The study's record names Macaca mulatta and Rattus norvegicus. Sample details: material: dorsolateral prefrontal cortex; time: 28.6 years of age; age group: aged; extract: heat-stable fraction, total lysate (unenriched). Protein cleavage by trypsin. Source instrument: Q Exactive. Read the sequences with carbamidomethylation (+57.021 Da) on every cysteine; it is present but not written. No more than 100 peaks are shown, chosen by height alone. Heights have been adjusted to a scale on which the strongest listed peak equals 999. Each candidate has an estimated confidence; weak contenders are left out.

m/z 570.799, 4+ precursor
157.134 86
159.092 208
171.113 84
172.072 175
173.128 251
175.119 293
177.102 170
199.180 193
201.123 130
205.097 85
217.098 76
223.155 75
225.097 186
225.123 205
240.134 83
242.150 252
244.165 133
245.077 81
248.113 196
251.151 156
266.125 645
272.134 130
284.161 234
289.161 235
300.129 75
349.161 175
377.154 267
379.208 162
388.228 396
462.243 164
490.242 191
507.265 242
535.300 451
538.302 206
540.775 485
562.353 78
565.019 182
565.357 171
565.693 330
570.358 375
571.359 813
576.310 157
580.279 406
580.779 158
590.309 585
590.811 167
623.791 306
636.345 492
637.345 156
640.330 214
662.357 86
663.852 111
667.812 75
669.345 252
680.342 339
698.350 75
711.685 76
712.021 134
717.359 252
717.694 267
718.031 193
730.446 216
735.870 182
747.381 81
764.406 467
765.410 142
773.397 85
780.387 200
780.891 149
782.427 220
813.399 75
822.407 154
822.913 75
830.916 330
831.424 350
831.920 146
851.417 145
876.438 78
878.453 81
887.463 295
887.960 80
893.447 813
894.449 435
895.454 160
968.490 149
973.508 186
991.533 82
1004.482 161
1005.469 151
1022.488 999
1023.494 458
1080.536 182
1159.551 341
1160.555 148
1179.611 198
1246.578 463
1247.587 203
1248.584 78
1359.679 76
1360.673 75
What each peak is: 173.13 is internal SI-CO, 175.12 is y1, 201.12 is internal SI, 223.16 is internal HL-CO, 225.10 is internal SH, 225.12 is b2-NH3, 242.15 is b2, 251.15 is internal HL, 266.13 is internal GAH, 272.13 is y2-NH3, 289.16 is y2, 379.21 is internal GAHL, 388.23 is y3, 490.24 is b5-NH3, 507.27 is b5, 535.30 is y4, 580.28 is y9 2+, 580.78 is y9 2+ 13C, 623.79 is y10 2+, 636.35 is y5, 637.35 is y5 13C, 680.34 is y11 2+, 747.38 is y6-NH3, 764.41 is y6, 765.41 is y6 13C, 780.39 is y13 2+, 780.89 is y13 2+ 13C, 822.41 is y14-NH3 2+, 822.91 is y14-NH3 2+ 13C, 830.92 is y14 2+, 831.42 is y14 2+ 13C, 831.92 is y14 2+ 13C2, 878.45 is y15-H2O 2+, 887.46 is y15 2+, 887.96 is y15 2+ 13C, 893.45 is y7, 894.45 is y7 13C, 895.45 is y7 13C2, 1004.48 is y8-H2O, 1005.47 is y8-NH3, 1022.49 is y8, 1023.49 is y8 13C, 1159.55 is y9, 1160.56 is y9 13C, 1246.58 is y10, 1247.59 is y10 13C, 1248.58 is y10 13C2, 1359.68 is y11, 1360.67 is y11 13C
What it could be:
1. LQGAHLTSILSHEEQTFVNR: high
Elemental formula: C99H158N30O32
Monoisotopic mass: 2279.1658 Da
Bond coverage: 15 of 19
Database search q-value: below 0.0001
Source protein: Versican core protein (VCAN, A0A5F7ZS71)
Organism: Macaca mulatta